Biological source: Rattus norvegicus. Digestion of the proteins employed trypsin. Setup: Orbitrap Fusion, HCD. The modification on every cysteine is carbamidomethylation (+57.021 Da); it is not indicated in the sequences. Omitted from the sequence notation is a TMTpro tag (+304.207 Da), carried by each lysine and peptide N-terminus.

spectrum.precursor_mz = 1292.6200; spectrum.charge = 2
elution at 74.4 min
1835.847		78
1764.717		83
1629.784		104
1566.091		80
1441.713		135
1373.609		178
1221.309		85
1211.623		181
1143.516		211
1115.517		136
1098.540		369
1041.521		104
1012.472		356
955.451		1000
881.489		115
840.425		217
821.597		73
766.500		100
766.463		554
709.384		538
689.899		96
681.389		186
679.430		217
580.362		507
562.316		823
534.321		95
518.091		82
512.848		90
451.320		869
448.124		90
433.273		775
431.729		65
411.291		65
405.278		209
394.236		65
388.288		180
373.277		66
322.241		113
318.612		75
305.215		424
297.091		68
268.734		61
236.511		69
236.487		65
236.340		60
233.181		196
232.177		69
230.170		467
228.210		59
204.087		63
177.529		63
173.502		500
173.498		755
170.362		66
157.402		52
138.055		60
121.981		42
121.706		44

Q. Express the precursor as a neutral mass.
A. In daltons, 2583.225, from (m/z − 1.00728) × 2.

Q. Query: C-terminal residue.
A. Lysine (K).

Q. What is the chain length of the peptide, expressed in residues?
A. 17 residues long.

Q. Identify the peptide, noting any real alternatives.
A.
- QEFMDGMTELGCDSVEK - 0.99

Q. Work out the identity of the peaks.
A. 451.320 -> y(1) | 580.362 -> y(2) | 679.430 -> y(3) | 766.463 -> y(4) | 881.489 -> y(5) | 1041.521 -> y(6) | 1098.540 -> y(7) | 1211.623 -> y(8) | 1441.713 -> y(10) | 1629.784 -> y(12) | 433.273 -> b(1) | 562.316 -> b(2) | 709.384 -> b(3) | 840.425 -> b(4) | 955.451 -> b(5) | 1012.472 -> b(6) | 1143.516 -> b(7) | 1373.609 -> b(9) | 405.278 -> a(1) | 534.321 -> a(2) | 681.389 -> a(3) | 1115.517 -> a(7) | 305.215 -> cleaved tag

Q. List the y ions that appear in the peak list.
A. y1, y2, y3, y4, y5, y6, y7, y8, y10 and y12.

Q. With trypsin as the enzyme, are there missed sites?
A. No, none.